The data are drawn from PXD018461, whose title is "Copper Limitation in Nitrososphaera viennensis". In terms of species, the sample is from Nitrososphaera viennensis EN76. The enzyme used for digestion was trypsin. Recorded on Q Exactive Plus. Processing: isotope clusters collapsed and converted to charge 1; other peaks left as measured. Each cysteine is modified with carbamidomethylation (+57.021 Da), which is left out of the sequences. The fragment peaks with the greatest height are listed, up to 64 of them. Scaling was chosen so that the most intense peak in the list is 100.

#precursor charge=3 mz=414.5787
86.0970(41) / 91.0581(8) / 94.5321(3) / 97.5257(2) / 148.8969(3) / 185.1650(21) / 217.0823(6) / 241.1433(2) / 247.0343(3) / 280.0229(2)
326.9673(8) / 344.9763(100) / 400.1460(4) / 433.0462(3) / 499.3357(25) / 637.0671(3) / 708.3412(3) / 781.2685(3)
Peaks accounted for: {"86.0970": "immonium L/I", "185.1650": "a2", "499.3357": "y4"}
Assignment: IVTDSNIPVKR (0.60)